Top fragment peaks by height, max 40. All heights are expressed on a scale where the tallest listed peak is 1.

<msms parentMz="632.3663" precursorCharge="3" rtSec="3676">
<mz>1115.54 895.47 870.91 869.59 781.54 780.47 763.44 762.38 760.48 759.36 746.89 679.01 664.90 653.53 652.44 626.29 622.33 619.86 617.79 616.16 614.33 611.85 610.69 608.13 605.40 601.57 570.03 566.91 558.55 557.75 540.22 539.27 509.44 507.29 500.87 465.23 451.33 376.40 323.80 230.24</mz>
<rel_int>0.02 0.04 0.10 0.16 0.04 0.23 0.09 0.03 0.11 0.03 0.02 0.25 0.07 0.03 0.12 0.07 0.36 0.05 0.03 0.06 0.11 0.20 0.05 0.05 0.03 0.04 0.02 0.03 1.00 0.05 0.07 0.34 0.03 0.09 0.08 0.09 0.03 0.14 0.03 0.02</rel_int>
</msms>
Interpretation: (+229.16)-RMELK(+42.01)ADQLYK(+229.16) (confidence 99%)
Molecular formula: C79[13C]8H145N19[15N]2O23S | Monoisotopic mass: 1894.0752 Da | Error: +1.0 ppm | Order taken from the database: R1-E3
Peak annotations: 323.80 b3++; 376.40 y1; 465.23 b5++; 500.87 b6++; 507.29 b10+++; 539.27 y2; 540.22 y2 isotope; 558.55 b7++; 622.33 b8++; 652.44 y3; 653.53 y3 isotope; 679.01 b9++; 759.36 b4; 760.48 b10++; 762.38 y4-H2O; 763.44 y4-NH3; 780.47 y4; 781.54 y4 isotope; 895.47 y5; 1115.54 b7

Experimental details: Organism: Homo sapiens. Experimental condition: material: cells; health: high grade serous ovarian cancer; extract: acetyl-lysine peptide enrichment (acetylome); multiplexed conditions: cell line pairs (platinum-sensitive and resistant), carboplatin 8 h, 24 h or vehicle, plus bridge channel. Proteolytic enzyme: trypsin. The measurements used Orbitrap Fusion as the mass spectrometer and CID for fragmentation. Low-resolution MS/MS; allow 0.5 m/z on fragment masses.